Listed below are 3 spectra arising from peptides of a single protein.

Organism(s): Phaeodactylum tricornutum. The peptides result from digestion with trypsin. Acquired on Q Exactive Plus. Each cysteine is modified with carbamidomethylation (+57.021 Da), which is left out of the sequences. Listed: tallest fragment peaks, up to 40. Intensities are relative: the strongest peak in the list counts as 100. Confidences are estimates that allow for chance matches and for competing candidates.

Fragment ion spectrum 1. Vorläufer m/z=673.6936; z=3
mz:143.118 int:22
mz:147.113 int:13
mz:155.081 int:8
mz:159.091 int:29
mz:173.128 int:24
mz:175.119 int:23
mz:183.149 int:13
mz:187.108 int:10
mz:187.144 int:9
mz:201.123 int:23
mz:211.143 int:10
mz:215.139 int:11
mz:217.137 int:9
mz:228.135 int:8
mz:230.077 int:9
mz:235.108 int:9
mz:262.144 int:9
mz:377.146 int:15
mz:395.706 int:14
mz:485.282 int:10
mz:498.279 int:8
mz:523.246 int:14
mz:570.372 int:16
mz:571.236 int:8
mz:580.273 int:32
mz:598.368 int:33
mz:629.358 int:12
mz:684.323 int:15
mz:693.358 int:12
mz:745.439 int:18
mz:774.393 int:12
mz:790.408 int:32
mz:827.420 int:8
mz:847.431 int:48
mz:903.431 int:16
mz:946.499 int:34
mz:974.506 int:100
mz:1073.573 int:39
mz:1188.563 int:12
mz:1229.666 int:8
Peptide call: RLTNIFGGDVVGPLGGGFDK [99%]
Fragment assignments:
mz:143.118 int:22 ?
mz:147.113 int:13 y1+
mz:155.081 int:8 int(GP)
mz:159.091 int:29 ?
mz:173.128 int:24 ?
mz:175.119 int:23 ?
mz:183.149 int:13 int(PL-CO)
mz:187.108 int:10 ?
mz:187.144 int:9 int(LT-CO)
mz:201.123 int:23 ?
mz:211.143 int:10 int(PL)
mz:215.139 int:11 int(LT)
mz:217.137 int:9 ?
mz:228.135 int:8 int(NI)
mz:230.077 int:9 int(GGD)
mz:235.108 int:9 ?
mz:262.144 int:9 y2+
mz:377.146 int:15 int(FGGD)
mz:395.706 int:14 y8++
mz:485.282 int:10 b4+
mz:498.279 int:8 ?
mz:523.246 int:14 y5+
mz:570.372 int:16 a5+
mz:571.236 int:8 ?
mz:580.273 int:32 y6+
mz:598.368 int:33 b5+
mz:629.358 int:12 ?
mz:684.323 int:15 ?
mz:693.358 int:12 y7+
mz:745.439 int:18 b6+
mz:774.393 int:12 ?
mz:790.408 int:32 y8+
mz:827.420 int:8 ?
mz:847.431 int:48 y9+
mz:903.431 int:16 ?
mz:946.499 int:34 y10+
mz:974.506 int:100 b9+
mz:1073.573 int:39 b10+
mz:1188.563 int:12 ?
mz:1229.666 int:8 b12+

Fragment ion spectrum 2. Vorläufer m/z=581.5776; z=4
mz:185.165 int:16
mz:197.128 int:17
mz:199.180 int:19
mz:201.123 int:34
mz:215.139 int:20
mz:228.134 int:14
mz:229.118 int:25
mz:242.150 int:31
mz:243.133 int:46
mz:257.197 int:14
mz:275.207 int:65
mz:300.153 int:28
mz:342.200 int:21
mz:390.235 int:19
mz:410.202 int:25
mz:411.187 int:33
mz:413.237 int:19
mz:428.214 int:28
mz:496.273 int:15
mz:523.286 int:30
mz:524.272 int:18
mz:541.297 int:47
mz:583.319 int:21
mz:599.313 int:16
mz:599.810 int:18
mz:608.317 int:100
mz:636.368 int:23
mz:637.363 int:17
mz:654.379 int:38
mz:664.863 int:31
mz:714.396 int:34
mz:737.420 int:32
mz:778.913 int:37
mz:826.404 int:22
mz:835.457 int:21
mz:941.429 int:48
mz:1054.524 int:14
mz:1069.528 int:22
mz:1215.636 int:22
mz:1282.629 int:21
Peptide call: QLADLIIEVLPTRLDQDDKK [99%]
Fragment assignments:
mz:185.165 int:16 ?
mz:197.128 int:17 ?
mz:199.180 int:19 ?
mz:201.123 int:34 int(DL-CO)
mz:215.139 int:20 int(IE-CO)
mz:228.134 int:14 ?
mz:229.118 int:25 int(DL)
mz:242.150 int:31 b2+
mz:243.133 int:46 int(IE)
mz:257.197 int:14 y2-H2O+
mz:275.207 int:65 y2+
mz:300.153 int:28 int(LAD)
mz:342.200 int:21 int(DLI)
mz:390.235 int:19 y3+
mz:410.202 int:25 b4-H2O+
mz:411.187 int:33 b4-NH3+
mz:413.237 int:19 int(LADL)
mz:428.214 int:28 b4+
mz:496.273 int:15 ?
mz:523.286 int:30 b5-H2O+
mz:524.272 int:18 b5-NH3+
mz:541.297 int:47 b5+
mz:583.319 int:21 int(PTRLD)
mz:599.313 int:16 y10-H2O++
mz:599.810 int:18 y10-NH3++
mz:608.317 int:100 y10++
mz:636.368 int:23 b6-H2O+
mz:637.363 int:17 b6-NH3+
mz:654.379 int:38 b6+
mz:664.863 int:31 y11++
mz:714.396 int:34 y12++
mz:737.420 int:32 ?
mz:778.913 int:37 y13++
mz:826.404 int:22 ?
mz:835.457 int:21 y14++
mz:941.429 int:48 ?
mz:1054.524 int:14 ?
mz:1069.528 int:22 ?
mz:1215.636 int:22 y10+
mz:1282.629 int:21 ?

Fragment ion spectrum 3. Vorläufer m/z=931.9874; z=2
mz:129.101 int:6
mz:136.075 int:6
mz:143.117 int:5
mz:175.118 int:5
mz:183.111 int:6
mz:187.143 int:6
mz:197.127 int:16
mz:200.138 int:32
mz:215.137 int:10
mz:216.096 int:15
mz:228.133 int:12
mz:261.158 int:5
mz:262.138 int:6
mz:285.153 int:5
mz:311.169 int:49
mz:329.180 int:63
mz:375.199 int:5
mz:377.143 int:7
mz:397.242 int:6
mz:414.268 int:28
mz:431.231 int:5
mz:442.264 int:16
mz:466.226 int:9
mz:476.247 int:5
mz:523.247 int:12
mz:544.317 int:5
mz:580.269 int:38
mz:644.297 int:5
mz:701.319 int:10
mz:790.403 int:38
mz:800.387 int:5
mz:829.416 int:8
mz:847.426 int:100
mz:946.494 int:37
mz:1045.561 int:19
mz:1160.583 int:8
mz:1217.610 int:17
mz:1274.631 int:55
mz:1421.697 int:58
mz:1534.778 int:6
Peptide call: LTNIFGGDVVGPLGGGFDK [99%]
Fragment assignments:
mz:129.101 int:6 y1-H2O+
mz:136.075 int:6 ?
mz:143.117 int:5 ?
mz:175.118 int:5 ?
mz:183.111 int:6 ?
mz:187.143 int:6 a2+
mz:197.127 int:16 b2-H2O+
mz:200.138 int:32 int(NI-CO)
mz:215.137 int:10 b2+
mz:216.096 int:15 int(TN)
mz:228.133 int:12 int(NI)
mz:261.158 int:5 int(IF)
mz:262.138 int:6 y2+
mz:285.153 int:5 int(LGGG)
mz:311.169 int:49 b3-H2O+
mz:329.180 int:63 b3+
mz:375.199 int:5 int(NIF)
mz:377.143 int:7 int(FGGD)
mz:397.242 int:6 ?
mz:414.268 int:28 a4+
mz:431.231 int:5 ?
mz:442.264 int:16 b4+
mz:466.226 int:9 y4+
mz:476.247 int:5 int(TNIF)
mz:523.247 int:12 y5+
mz:544.317 int:5 ?
mz:580.269 int:38 y6+
mz:644.297 int:5 ?
mz:701.319 int:10 ?
mz:790.403 int:38 y8+
mz:800.387 int:5 b8-H2O+
mz:829.416 int:8 y9-H2O+
mz:847.426 int:100 y9+
mz:946.494 int:37 y10+
mz:1045.561 int:19 y11+
mz:1160.583 int:8 y12+
mz:1217.610 int:17 y13+
mz:1274.631 int:55 y14+
mz:1421.697 int:58 y15+
mz:1534.778 int:6 y16+

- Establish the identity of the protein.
  Phosphoribulokinase (Prk, B5Y5F0).

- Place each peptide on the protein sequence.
  RLTNIFGGDVVGPLGGGFDK (65-84), LTNIFGGDVVGPLGGGFDK (66-84), QLADLIIEVLPTRLDQDDKK (237-256).

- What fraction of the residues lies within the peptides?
  Residue count: 40 covered of 396 total (10%).